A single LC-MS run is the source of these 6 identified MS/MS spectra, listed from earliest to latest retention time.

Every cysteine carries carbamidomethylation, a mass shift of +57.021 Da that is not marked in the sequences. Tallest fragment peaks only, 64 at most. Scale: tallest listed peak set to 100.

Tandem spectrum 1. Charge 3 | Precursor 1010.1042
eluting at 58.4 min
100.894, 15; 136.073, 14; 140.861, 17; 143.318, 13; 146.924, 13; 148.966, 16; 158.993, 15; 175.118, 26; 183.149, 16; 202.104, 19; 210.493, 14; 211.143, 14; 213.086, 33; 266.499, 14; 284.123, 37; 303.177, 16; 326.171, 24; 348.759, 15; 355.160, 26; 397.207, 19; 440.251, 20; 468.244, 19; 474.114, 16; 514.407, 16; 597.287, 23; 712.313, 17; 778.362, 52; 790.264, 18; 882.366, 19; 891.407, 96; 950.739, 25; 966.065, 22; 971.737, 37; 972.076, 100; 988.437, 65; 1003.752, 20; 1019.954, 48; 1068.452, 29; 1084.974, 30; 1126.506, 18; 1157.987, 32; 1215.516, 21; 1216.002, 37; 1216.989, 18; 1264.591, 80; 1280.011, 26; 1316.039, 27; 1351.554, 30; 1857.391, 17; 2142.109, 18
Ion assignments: 175.118 -> y1; 303.177 -> y2; 1068.452 -> y9; 1264.591 -> y11; 778.362 -> y14²⁺; 891.407 -> y16²⁺; 1019.954 -> y19²⁺; 1157.987 -> y21²⁺; 1215.516 -> y22²⁺; 971.737 -> y27³⁺; 211.143 -> b2; 326.171 -> b3; 397.207 -> b4; 468.244 -> b5; 597.287 -> b6; 712.313 -> b7; 183.149 -> a2; 440.251 -> a5; 1003.752 -> precursor-NH3³⁺; 213.086 -> int(PD); 284.123 -> int(PDA); 355.160 -> int(PDAA); 972.076 -> y27³⁺ 13C
What it could be:
* LPDAAEDM[Oxidation]EGAEPEGPHPVTESSMTEQR as its M+2 isotope (confidence 90%)
PTMs: oxidation on M8; Calculated mass: 3025.2917 Da; Cleavages seen: 14 of 27

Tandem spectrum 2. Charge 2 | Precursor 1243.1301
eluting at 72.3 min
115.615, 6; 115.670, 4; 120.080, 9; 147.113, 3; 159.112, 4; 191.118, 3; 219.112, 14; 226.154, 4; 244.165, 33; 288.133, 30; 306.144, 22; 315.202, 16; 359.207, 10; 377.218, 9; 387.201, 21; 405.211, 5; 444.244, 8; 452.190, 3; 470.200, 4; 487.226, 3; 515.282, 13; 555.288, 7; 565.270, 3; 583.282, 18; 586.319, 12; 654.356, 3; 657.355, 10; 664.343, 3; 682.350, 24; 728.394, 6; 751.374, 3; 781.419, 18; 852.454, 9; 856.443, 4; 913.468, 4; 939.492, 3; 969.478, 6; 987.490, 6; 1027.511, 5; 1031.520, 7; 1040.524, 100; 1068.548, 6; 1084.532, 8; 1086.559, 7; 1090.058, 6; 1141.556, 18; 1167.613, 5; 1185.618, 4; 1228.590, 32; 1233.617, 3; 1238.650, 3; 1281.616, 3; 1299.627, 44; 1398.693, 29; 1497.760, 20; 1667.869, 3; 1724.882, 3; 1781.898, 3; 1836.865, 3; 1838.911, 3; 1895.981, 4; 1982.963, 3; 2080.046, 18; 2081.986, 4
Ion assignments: 147.113 -> y1; 244.165 -> y2; 315.202 -> y3; 444.244 -> y4; 515.282 -> y5; 586.319 -> y6; 657.355 -> y7; 728.394 -> y8; 856.443 -> y10; 913.468 -> y11; 1027.511 -> y13; 1084.532 -> y14; 1141.556 -> y15; 1228.590 -> y16; 1299.627 -> y17; 1398.693 -> y18; 1497.760 -> y19; 1667.869 -> y21; 1724.882 -> y22; 1781.898 -> y23; 1838.911 -> y24; 1982.963 -> y26; 2080.046 -> y27; 1040.524 -> y27²⁺; 1090.058 -> y28²⁺; 219.112 -> b2; 306.144 -> b3; 405.211 -> b4; 987.490 -> b12; 1086.559 -> b13; 1185.618 -> b14; 226.154 -> y2-H2O; 781.419 -> y9-H2O; 1281.616 -> y17-H2O; 1031.520 -> y27-H2O²⁺; 288.133 -> b3-H2O; 387.201 -> b4-H2O; 969.478 -> b12-H2O; 1068.548 -> b13-H2O; 1167.613 -> b14-H2O; 1238.650 -> b15-H2O; 191.118 -> a2; 377.218 -> a4; 1233.617 -> precursor-H2O²⁺; 120.080 -> immonium F
What it could be:
* FASVPSGGGGGIVVASGGGGGGAAAAAEAPK as its M+1 isotope (confidence 99%)
PTMs: none; Calculated mass: 2483.2405 Da; Cleavages seen: 25 of 30; Protein: Uncharacterized protein (AXG93_1130s1180, A0A176VIV8)

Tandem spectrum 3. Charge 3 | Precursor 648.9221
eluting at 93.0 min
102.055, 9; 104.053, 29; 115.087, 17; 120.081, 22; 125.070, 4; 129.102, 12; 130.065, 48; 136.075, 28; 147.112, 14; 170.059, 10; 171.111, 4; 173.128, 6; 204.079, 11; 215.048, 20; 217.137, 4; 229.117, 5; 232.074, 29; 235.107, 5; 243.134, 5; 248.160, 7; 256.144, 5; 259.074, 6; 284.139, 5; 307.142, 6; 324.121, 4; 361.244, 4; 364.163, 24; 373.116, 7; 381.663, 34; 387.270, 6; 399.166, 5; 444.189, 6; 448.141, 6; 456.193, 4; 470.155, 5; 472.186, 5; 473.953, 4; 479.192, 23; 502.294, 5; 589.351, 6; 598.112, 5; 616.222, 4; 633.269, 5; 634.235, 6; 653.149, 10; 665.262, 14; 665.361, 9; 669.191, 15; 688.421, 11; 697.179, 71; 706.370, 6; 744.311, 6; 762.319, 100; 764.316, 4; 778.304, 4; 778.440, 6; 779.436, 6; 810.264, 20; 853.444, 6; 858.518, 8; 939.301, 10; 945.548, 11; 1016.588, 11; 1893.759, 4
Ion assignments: 147.112 -> y1; 307.142 -> y2; 364.163 -> y3; 479.192 -> y4; 665.262 -> y5; 762.319 -> y6; 381.663 -> y6²⁺; 232.074 -> b2; 598.112 -> b5; 697.179 -> b6; 810.264 -> b7; 939.301 -> b8; 129.102 -> y1-H2O; 744.311 -> y6-H2O; 204.079 -> a2; 243.134 -> int(LE); 256.144 -> int(PW-CO); 284.139 -> int(PW); 399.166 -> int(PWD); 102.055 -> immonium E; 104.053 -> immonium M
What it could be:
* ACPTDVLEMIPWDGCK and an iron(III) ion in place of three protons (+52.911 Da), position not fixed by the fragments (confidence 90%)
Protein: Photosystem I iron-sulfur center (psaC, P06251)

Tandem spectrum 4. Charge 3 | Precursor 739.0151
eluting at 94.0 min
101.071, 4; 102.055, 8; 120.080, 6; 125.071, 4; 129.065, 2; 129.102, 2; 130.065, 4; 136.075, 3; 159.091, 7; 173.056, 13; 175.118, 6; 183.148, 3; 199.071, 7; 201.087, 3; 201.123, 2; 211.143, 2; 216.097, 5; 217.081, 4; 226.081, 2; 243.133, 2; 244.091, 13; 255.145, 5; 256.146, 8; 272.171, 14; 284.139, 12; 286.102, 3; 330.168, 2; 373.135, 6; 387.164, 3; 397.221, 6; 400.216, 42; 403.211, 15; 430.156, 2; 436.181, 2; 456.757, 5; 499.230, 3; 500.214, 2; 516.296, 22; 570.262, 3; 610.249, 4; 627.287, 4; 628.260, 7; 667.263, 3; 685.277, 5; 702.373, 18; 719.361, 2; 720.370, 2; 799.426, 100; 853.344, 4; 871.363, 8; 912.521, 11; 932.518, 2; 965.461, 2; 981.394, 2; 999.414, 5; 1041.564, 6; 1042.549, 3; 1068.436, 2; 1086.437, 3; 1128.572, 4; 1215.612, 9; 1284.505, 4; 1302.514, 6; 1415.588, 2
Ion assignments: 175.118 -> y1; 272.171 -> y2; 403.211 -> y3; 516.296 -> y4; 702.373 -> y5; 799.426 -> y6; 400.216 -> y6²⁺; 912.521 -> y7; 456.757 -> y7²⁺; 1041.564 -> y8; 1128.572 -> y9; 1215.612 -> y10; 173.056 -> b2; 244.091 -> b3; 373.135 -> b4; 430.156 -> b5; 628.260 -> b7; 685.277 -> b8; 871.363 -> b9; 999.414 -> b10; 1086.437 -> b11; 1302.514 -> b13; 1415.588 -> b14; 255.145 -> y2-NH3; 226.081 -> b3-H2O; 610.249 -> b7-H2O; 667.263 -> b8-H2O; 853.344 -> b9-H2O; 981.394 -> b10-H2O; 1068.436 -> b11-H2O; 1284.505 -> b13-H2O; 216.097 -> a3; 129.065 -> int(GA); 183.148 -> int(LP-CO); 199.071 -> int(SE-H2O); 201.087 -> int(AE); 211.143 -> int(LP); 217.081 -> int(SE); 243.133 -> int(EL); 256.146 -> int(PW-CO); 284.139 -> int(PW); 397.221 -> int(LPW); 570.262 -> int(PTGWQ); 101.071 -> immonium Q; 102.055 -> immonium E; 159.091 -> immonium W
What it could be:
* DGAEGPTGWQSSELPWLMPR as its M+1 isotope (confidence 99%)
PTMs: none; Calculated mass: 2213.0212 Da; Cleavages seen: 17 of 19

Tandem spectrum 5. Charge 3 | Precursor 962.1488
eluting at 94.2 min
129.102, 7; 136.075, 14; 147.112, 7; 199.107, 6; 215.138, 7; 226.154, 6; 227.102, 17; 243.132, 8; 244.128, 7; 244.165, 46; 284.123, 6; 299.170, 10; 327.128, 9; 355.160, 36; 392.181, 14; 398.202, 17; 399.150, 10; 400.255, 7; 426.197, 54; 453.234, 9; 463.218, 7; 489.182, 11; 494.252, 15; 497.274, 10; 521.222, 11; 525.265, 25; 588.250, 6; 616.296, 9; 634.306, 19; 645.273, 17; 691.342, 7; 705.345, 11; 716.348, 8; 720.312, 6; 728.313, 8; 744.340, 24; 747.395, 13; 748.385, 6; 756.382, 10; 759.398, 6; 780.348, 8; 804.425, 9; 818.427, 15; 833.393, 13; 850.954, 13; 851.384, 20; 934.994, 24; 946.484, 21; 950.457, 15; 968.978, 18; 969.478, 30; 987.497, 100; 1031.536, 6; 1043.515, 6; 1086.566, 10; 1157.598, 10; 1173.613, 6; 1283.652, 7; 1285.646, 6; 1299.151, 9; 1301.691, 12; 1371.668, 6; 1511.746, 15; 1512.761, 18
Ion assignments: 147.112 -> y1; 244.165 -> y2; 400.255 -> y4; 759.398 -> y7; 987.497 -> y9; 494.252 -> y9²⁺; 1086.566 -> y10; 1157.598 -> y11; 1285.646 -> y12; 1511.746 -> y14; 756.382 -> y14²⁺; 968.978 -> y19²⁺; 243.132 -> b2; 634.306 -> b5; 747.395 -> b6; 818.427 -> b7; 946.484 -> b8; 1371.668 -> b13; 129.102 -> y1-H2O; 226.154 -> y2-H2O; 969.478 -> y9-H2O; 453.234 -> b4-H2O; 616.296 -> b5-H2O; 215.138 -> a2; 199.107 -> int(PE-CO); 227.102 -> int(PE); 299.170 -> int(QAV); 327.128 -> int(PGN[Deamidated]G); 355.160 -> int(PEQ); 392.181 -> int(IDY); 426.197 -> int(PEQA); 463.218 -> int(DYLA); 489.182 -> int(PMME); 525.265 -> int(PEQAV); 588.250 -> int(PMMEV); 645.273 -> int(PMMEVG); 136.075 -> immonium Y; 1512.761 -> y14 13C
What it could be:
* ELIDYLAQPGN[Deamidated]GVPEQAVPMMEVGVPK as its M+2 isotope (confidence 90%)
PTMs: deamidation on N11; Calculated mass: 2881.4242 Da; Cleavages seen: 14 of 26; Protein: Uncharacterized protein (AXG93_1838s1170, A0A176WFB2)

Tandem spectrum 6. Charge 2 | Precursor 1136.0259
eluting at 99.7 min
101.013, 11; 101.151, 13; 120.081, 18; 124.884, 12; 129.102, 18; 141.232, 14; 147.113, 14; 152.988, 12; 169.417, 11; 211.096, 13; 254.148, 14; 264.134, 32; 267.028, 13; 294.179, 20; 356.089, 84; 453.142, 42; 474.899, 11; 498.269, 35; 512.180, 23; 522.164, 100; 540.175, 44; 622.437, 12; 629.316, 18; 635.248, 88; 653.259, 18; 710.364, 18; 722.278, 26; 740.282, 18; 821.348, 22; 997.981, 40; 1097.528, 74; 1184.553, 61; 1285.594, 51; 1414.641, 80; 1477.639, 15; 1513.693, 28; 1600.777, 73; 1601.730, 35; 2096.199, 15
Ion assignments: 147.113 -> y1; 294.179 -> y2; 498.269 -> y4; 629.316 -> y5; 1097.528 -> y9; 1184.553 -> y10; 1285.594 -> y11; 1414.641 -> y12; 1513.693 -> y13; 1600.777 -> y14; 997.981 -> y18²⁺; 129.102 -> y1-H2O; 120.081 -> immonium F
What it could be:
* CDPPSLSVETSPEELMGFFK as its M+1 isotope (confidence 99%)
PTMs: only the fixed ones; Calculated mass: 2269.0283 Da; Cleavages seen: 11 of 19; Protein: Pyruvate dehydrogenase E1 component subunit alpha (AXG93_2556s1140, A0A176VEE8)

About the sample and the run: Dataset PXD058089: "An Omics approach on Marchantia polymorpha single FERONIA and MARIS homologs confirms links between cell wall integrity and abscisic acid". Organism of origin: Marchantia polymorpha. Conditions of this sample: run type: fraction series; material: thallus with rhizoids; pooled conditions: Tak-1, Tak-2, Mpfer-1, Mpmri-1; extract: strong cation exchange fractionation; fraction: SCX fraction 5. Peptides were produced with trypsin as the protease. The peptide ions were fragmented by HCD; the mass spectrometer was Q Exactive Plus.